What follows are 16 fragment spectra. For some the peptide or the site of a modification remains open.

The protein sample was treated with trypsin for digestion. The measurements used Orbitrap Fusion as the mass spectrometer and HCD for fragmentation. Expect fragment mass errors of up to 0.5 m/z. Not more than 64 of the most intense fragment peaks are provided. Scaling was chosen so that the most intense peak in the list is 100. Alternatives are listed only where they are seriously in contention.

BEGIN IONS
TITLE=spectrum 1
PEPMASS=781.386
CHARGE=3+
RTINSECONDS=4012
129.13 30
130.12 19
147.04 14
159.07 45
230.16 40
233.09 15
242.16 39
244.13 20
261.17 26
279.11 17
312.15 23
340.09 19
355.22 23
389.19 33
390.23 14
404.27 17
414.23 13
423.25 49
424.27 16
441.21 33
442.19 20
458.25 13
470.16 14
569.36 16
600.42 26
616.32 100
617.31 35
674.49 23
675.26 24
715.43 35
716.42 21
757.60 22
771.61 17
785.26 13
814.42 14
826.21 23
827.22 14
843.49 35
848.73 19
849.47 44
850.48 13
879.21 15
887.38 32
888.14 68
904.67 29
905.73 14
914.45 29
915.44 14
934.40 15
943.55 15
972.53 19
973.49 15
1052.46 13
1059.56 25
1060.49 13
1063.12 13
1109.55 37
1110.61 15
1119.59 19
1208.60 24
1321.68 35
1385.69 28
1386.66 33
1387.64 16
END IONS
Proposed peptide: [Gln->pyro-Glu]-QEVTQPYKPSTWAQVPDWAK, 99%
Backbone bonds with an ion: 12 of 19
Assigned peaks:
- y1-H2O, 129.13
- y1, 147.04
- imm W, 159.07
- a3, 312.15
- b3, 340.09
- y3, 404.27
- b4-H2O, 423.25
- b4-H2O 13C, 424.27
- b4, 441.21
- b5, 569.36
- y5, 616.32
- y5 13C, 617.31
- y6, 715.43
- y6 13C, 716.42
- y13++, 757.60
- b14++, 814.42
- y7, 843.49
- y15++, 887.38
- y8, 914.45
- y8 13C, 915.44
- b18++, 1063.12
- y12, 1385.69

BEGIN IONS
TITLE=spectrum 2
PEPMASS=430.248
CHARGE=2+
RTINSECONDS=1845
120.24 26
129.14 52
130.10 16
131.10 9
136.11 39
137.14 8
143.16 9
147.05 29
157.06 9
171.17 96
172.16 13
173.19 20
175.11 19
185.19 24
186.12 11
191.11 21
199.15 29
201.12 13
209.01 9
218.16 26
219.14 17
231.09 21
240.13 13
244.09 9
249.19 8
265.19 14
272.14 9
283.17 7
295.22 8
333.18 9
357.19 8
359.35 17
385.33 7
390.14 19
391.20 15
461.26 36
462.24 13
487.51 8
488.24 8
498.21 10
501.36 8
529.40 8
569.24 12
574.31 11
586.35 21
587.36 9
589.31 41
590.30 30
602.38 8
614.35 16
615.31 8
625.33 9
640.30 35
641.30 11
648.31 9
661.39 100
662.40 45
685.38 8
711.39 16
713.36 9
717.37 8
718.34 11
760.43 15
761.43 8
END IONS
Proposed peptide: VVSIAGDAK, 99%
Backbone bonds with an ion: 8 of 8
Assigned peaks:
- y1-H2O, 129.14
- y1, 147.05
- a2, 171.17
- b2, 199.15
- y2-NH3, 201.12
- y2, 218.16
- y5++, 231.09
- y3, 333.18
- y4, 390.14
- y5, 461.26
- y5 13C, 462.24
- y6, 574.31
- y7, 661.39
- y7 13C, 662.40
- a8, 685.38
- b8, 713.36
- y8, 760.43
- y8 13C, 761.43

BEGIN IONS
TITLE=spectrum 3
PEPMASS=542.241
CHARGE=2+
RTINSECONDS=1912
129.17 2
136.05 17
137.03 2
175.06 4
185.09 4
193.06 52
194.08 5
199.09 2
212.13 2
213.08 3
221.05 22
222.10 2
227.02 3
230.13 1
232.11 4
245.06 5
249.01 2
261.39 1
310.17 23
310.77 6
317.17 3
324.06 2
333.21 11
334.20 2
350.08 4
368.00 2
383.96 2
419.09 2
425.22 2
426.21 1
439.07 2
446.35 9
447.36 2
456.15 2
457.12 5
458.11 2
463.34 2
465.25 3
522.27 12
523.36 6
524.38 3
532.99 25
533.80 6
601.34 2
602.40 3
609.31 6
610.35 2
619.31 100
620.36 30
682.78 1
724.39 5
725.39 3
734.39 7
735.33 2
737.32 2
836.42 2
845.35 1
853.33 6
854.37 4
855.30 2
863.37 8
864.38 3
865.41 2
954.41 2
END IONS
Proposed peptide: GYEDPPSYR, 99%
Backbone bonds with an ion: 6 of 8
Assigned peaks:
- imm Y, 136.05
- y1, 175.06
- a2, 193.06
- b2, 221.05
- y5++, 310.17
- b3, 350.08
- y3, 425.22
- b4, 465.25
- y4, 522.27
- y4 13C, 523.36
- precursor-H2O++, 532.99
- y5, 619.31
- y5 13C, 620.36
- y6, 734.39
- y6 13C, 735.33
- y7, 863.37
- y7 13C, 864.38

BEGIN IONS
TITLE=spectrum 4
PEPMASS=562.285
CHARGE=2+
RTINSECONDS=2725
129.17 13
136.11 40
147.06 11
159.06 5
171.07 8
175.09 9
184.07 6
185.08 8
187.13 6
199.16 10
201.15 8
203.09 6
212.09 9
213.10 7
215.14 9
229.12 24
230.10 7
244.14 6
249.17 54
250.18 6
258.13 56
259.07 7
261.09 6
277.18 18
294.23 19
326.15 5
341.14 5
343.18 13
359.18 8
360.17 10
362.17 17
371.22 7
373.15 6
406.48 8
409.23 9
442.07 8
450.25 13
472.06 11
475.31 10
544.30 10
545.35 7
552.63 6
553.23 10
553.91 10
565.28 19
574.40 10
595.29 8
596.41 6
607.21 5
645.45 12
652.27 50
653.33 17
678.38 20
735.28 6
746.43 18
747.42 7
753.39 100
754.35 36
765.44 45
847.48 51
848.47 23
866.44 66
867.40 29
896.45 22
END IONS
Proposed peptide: SGLITGGEDFK, 99%
Backbone bonds with an ion: 7 of 10
Assigned peaks:
- y1-H2O, 129.17
- y1, 147.06
- b3, 258.13
- y2-NH3, 277.18
- y2, 294.23
- a4, 343.18
- b4, 371.22
- y3, 409.23
- precursor-H2O++, 553.23
- y5, 595.29
- y6, 652.27
- y6 13C, 653.33
- y7-H2O, 735.28
- y7, 753.39
- y7 13C, 754.35
- y8, 866.44
- y8 13C, 867.40

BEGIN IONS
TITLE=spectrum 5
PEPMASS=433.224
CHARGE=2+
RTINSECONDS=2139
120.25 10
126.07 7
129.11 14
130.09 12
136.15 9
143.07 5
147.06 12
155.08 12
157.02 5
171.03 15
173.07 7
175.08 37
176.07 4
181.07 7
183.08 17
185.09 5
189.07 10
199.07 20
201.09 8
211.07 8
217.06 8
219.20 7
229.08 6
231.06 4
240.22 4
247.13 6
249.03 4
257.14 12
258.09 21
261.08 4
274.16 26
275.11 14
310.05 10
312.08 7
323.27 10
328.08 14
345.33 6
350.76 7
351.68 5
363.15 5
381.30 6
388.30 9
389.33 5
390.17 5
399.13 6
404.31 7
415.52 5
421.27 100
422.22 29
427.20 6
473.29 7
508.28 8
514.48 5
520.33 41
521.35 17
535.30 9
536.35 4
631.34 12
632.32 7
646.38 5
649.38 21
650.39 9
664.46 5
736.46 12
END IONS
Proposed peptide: ESEVFVR, 99%
Backbone bonds with an ion: 6 of 6
Assigned peaks:
- y1, 175.08
- a2, 189.07
- b2-H2O, 199.07
- b2, 217.06
- y2-NH3, 257.14
- y2, 274.16
- b3-H2O, 328.08
- y3-NH3, 404.31
- y3, 421.27
- y3 13C, 422.22
- b4-H2O, 427.20
- y4, 520.33
- y4 13C, 521.35
- y5-H2O, 631.34
- y5, 649.38
- y5 13C, 650.39
- y6, 736.46

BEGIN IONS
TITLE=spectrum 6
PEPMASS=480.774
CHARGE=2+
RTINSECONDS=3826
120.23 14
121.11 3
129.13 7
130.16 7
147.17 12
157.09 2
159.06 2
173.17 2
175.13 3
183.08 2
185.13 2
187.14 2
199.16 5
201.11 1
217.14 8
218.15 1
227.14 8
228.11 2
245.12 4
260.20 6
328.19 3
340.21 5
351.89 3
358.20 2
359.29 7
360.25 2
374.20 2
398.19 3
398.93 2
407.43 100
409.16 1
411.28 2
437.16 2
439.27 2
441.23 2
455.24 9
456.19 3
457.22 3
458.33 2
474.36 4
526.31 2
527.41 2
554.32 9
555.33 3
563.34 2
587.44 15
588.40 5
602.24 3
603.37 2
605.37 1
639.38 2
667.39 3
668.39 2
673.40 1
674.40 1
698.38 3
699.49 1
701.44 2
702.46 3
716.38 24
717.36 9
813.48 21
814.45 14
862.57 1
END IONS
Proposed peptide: FPELDVLK, 99%
Backbone bonds with an ion: 7 of 7
Assigned peaks:
- y1-H2O, 129.13
- y1-NH3, 130.16
- y1, 147.17
- a2, 217.14
- b2-H2O, 227.14
- b2, 245.12
- y2, 260.20
- y3, 359.29
- y3 13C, 360.25
- y7++, 407.43
- y4-NH3, 457.22
- y4, 474.36
- y5, 587.44
- y5 13C, 588.40
- b5, 602.24
- y6-H2O, 698.38
- y6, 716.38
- y6 13C, 717.36
- y7, 813.48
- b7, 814.45

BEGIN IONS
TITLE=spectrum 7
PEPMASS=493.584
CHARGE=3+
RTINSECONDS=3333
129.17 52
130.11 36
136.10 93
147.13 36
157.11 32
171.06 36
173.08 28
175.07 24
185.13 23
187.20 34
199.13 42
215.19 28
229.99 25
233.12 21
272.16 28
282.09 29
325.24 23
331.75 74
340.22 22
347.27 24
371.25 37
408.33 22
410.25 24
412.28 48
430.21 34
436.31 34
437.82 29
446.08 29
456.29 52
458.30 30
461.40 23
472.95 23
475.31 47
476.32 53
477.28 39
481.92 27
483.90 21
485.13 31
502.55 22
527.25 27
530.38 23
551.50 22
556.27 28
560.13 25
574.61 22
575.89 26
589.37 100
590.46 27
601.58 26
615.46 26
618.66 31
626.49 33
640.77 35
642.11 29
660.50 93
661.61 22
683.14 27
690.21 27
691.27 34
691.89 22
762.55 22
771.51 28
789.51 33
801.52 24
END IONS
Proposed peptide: ADKDPYEALESLK, 99%
Backbone bonds with an ion: 9 of 12
Assigned peaks:
- y1-H2O, 129.17
- imm Y, 136.10
- y1, 147.13
- b2, 187.20
- y3, 347.27
- b7++, 410.25
- b4, 430.21
- b8++, 446.08
- y4-H2O, 458.30
- y4, 476.32
- b9++, 502.55
- b5, 527.25
- y5, 589.37
- y5 13C, 590.46
- y6, 660.50
- y6 13C, 661.61
- y7-H2O, 771.51
- y7, 789.51

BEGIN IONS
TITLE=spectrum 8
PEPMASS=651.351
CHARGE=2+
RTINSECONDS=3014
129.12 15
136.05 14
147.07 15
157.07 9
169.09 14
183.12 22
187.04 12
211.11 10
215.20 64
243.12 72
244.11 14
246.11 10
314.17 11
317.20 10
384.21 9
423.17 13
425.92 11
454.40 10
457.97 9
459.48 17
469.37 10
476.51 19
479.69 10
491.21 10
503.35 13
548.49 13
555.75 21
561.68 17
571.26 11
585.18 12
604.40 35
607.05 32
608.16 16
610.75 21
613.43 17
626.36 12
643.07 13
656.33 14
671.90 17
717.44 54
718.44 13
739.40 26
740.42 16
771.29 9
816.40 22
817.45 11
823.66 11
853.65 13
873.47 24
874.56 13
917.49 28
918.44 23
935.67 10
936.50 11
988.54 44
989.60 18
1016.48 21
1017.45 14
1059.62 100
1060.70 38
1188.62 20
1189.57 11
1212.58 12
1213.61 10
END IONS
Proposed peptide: IEADGVITADGIK, 99%
Backbone bonds with an ion: 10 of 12
Assigned peaks:
- y1-H2O, 129.12
- y1, 147.07
- a2, 215.20
- b2, 243.12
- b3, 314.17
- y3, 317.20
- y5, 503.35
- b6, 585.18
- y6, 604.40
- y7, 717.44
- y7 13C, 718.44
- y8, 816.40
- y8 13C, 817.45
- y9, 873.47
- y9 13C, 874.56
- y10, 988.54
- y10 13C, 989.60
- y11, 1059.62
- y11 13C, 1060.70
- y12, 1188.62
- y12 13C, 1189.57

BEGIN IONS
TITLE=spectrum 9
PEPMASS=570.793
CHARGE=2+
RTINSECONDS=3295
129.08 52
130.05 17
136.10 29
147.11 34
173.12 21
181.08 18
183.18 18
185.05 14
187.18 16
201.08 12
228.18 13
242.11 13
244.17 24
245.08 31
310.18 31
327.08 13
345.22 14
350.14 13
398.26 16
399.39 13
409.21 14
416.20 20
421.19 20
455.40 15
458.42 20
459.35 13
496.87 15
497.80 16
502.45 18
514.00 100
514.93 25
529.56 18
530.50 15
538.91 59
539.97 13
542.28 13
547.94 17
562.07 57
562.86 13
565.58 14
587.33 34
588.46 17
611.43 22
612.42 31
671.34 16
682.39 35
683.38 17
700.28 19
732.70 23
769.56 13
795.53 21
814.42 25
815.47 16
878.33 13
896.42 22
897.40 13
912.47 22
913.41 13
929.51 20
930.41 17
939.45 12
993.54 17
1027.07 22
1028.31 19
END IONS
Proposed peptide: M[Oxidation]PTLAAMVYK, 99%
Backbone bonds with an ion: 8 of 9
Assigned peaks:
- y1-H2O, 129.08
- imm Y, 136.10
- y1, 147.11
- b2, 245.08
- y2, 310.18
- y7++, 398.26
- y3, 409.21
- precursor-H2O++, 562.07
- y5, 611.43
- y6, 682.39
- y6 13C, 683.38
- y7, 795.53
- y8, 896.42
- y8 13C, 897.40
- y9, 993.54

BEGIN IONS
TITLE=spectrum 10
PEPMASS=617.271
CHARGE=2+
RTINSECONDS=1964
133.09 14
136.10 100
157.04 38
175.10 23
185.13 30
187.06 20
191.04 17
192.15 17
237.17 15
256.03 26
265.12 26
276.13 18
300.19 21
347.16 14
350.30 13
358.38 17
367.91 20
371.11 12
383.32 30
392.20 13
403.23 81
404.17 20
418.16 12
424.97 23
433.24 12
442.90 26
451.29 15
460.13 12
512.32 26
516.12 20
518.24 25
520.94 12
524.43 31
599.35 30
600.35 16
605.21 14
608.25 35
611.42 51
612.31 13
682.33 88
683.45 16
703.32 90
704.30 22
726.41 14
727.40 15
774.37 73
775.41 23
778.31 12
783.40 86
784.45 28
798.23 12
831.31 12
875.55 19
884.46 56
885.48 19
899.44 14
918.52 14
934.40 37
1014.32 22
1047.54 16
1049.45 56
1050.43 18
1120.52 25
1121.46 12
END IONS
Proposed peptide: LADC[Carbamidomethyl]AGQDPMR, 99%
Backbone bonds with an ion: 8 of 10
Assigned peaks:
- a2, 157.04
- y1, 175.10
- b2, 185.13
- b3, 300.19
- y3, 403.23
- y3 13C, 404.17
- b4, 460.13
- y4, 518.24
- precursor-H2O++, 608.25
- y6, 703.32
- y6 13C, 704.30
- y7, 774.37
- y7 13C, 775.41
- b8, 831.31
- y8, 934.40
- y9, 1049.45
- y9 13C, 1050.43
- y10, 1120.52
- y10 13C, 1121.46

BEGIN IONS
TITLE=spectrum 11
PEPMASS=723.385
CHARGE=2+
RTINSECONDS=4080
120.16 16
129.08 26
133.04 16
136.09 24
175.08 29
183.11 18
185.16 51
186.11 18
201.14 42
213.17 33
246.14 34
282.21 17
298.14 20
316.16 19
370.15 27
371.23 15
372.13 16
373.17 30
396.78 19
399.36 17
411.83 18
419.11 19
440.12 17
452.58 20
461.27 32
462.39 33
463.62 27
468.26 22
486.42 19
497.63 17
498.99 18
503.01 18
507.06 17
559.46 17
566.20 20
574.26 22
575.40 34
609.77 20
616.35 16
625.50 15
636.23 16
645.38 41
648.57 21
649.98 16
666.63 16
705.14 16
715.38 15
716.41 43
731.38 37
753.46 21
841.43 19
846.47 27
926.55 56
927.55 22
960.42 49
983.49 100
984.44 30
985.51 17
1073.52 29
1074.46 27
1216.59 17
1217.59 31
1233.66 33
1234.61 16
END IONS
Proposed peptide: EVSFGPLAAIGEGAK, 99%
Backbone bonds with an ion: 8 of 14
Assigned peaks:
- imm F, 120.16
- y1-H2O, 129.08
- a2, 201.14
- b3-H2O, 298.14
- b3, 316.16
- y5, 461.27
- y6, 574.26
- y7, 645.38
- y8, 716.41
- y10, 926.55
- y10 13C, 927.55
- y11, 983.49
- y11 13C, 984.44
- y13, 1217.59

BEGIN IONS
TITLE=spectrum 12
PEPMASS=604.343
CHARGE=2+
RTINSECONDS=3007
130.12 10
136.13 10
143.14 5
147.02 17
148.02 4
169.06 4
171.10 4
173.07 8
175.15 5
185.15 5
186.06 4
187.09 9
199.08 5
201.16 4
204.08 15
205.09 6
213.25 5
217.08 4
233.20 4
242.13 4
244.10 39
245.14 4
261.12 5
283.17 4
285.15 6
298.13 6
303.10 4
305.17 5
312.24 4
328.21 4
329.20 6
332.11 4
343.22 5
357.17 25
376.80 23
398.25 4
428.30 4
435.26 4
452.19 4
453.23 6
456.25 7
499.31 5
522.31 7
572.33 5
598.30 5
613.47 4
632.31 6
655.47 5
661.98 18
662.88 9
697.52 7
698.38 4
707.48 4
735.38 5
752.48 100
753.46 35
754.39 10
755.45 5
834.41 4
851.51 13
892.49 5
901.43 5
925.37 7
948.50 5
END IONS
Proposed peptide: DGALVPPANVVR, 99%
Backbone bonds with an ion: 6 of 11
Assigned peaks:
- b2, 173.07
- y1, 175.15
- b3, 244.10
- y6++, 328.21
- a4, 329.20
- b4, 357.17
- y7++, 376.80
- a5, 428.30
- b5, 456.25
- b7-H2O, 632.31
- y6, 655.47
- y7-NH3, 735.38
- y7, 752.48
- y7 13C, 753.46
- y8, 851.51

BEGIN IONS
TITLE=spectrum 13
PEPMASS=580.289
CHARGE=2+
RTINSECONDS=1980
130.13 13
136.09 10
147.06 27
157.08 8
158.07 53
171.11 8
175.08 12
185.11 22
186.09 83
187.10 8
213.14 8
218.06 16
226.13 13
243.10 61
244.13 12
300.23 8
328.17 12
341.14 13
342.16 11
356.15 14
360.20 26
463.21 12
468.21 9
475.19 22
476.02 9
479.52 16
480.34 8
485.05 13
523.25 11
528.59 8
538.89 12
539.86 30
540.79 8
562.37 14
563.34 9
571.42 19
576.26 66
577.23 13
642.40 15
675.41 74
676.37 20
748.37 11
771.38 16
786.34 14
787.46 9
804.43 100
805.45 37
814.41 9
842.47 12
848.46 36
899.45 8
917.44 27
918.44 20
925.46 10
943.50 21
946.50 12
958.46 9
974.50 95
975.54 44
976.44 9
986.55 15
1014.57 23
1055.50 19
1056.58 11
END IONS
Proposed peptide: NAGLEVTDANR, 99%
Backbone bonds with an ion: 9 of 10
Assigned peaks:
- y1-H2O, 157.08
- a2, 158.07
- y1, 175.08
- b2, 186.09
- b3-NH3, 226.13
- b3, 243.10
- a4, 328.17
- b4, 356.15
- y3, 360.20
- b5-NH3, 468.21
- y4, 475.19
- y4 13C, 476.02
- y10++, 523.25
- precursor-H2O++, 571.42
- y5, 576.26
- y5 13C, 577.23
- y6, 675.41
- y6 13C, 676.37
- y7-H2O, 786.34
- y7-H2O 13C, 787.46
- y7, 804.43
- y7 13C, 805.45
- y8-H2O, 899.45
- y8, 917.44
- y8 13C, 918.44
- y9, 974.50
- y9 13C, 975.54

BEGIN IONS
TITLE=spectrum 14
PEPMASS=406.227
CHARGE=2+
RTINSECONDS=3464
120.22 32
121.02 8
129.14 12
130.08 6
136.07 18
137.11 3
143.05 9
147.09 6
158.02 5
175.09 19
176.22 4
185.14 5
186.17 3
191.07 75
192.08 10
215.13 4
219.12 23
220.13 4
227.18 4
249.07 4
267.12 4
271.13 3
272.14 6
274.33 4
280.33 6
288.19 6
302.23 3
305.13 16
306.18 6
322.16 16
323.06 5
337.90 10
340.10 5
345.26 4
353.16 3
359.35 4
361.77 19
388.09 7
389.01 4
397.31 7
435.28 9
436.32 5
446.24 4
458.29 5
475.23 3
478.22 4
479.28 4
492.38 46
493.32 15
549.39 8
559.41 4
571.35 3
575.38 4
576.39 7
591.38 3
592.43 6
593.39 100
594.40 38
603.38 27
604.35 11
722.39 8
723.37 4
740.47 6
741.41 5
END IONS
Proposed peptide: AFTGLFR, 99%
Backbone bonds with an ion: 6 of 6
Assigned peaks:
- imm F, 120.22
- y1, 175.09
- a2, 191.07
- b2, 219.12
- b3-H2O, 302.23
- y2-NH3, 305.13
- y2, 322.16
- y6-H2O++, 361.77
- y3, 435.28
- y4-NH3, 475.23
- y4, 492.38
- y4 13C, 493.32
- y5-H2O, 575.38
- y5, 593.39
- y5 13C, 594.40
- y6-H2O, 722.39
- y6, 740.47

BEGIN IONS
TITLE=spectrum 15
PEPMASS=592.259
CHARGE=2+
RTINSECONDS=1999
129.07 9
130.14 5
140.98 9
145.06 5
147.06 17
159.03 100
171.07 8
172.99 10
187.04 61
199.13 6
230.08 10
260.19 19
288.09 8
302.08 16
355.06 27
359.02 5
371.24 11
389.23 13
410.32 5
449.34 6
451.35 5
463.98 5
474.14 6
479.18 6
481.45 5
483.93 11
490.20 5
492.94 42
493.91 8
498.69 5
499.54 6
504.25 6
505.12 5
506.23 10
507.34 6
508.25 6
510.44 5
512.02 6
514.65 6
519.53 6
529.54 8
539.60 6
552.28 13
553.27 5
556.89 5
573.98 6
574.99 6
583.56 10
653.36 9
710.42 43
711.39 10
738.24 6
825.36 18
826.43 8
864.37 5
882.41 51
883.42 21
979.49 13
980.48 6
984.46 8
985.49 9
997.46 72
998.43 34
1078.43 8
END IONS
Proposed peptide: DADGDGTYELK, 99%
Backbone bonds with an ion: 9 of 10
Assigned peaks:
- y1-H2O, 129.07
- y1, 147.06
- a2, 159.03
- b2, 187.04
- y2, 260.19
- b3, 302.08
- b4, 359.02
- y3-H2O, 371.24
- y3, 389.23
- b5, 474.14
- y4, 552.28
- y4 13C, 553.27
- precursor-H2O++, 583.56
- y5, 653.36
- y6, 710.42
- y6 13C, 711.39
- y7, 825.36
- y7 13C, 826.43
- y8-H2O, 864.37
- y8, 882.41
- y8 13C, 883.42
- y9-H2O, 979.49
- y9, 997.46
- y9 13C, 998.43

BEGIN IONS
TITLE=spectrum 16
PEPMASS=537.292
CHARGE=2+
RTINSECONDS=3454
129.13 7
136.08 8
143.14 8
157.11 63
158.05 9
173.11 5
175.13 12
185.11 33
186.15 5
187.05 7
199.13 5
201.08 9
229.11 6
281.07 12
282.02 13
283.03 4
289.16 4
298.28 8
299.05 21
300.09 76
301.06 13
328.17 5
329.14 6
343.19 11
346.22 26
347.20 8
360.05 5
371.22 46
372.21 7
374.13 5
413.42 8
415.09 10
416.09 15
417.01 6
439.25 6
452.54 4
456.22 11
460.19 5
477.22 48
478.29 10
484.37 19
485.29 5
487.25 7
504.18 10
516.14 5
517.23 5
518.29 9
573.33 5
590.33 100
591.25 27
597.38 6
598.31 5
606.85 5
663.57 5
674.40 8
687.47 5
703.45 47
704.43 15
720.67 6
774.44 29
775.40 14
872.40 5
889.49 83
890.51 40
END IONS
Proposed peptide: ALDAILMGNR, 65%; ALDALLMGNR, 30%
Assigned peaks, assuming the first:
- a2, 157.11
- y1, 175.13
- b2, 185.11
- b3-H2O, 282.02
- y2, 289.16
- b3, 300.09
- y3-H2O, 328.17
- y3-NH3, 329.14
- a4, 343.19
- y3, 346.22
- b4, 371.22
- b4 13C, 372.21
- y4-NH3, 460.19
- y4, 477.22
- y4 13C, 478.29
- b5, 484.37
- b5 13C, 485.29
- y5-NH3, 573.33
- y5, 590.33
- y5 13C, 591.25
- b6, 597.38
- y6, 703.45
- y6 13C, 704.43
- y7, 774.44
- y7 13C, 775.40
- y8-NH3, 872.40
- y8, 889.49
- y8 13C, 890.51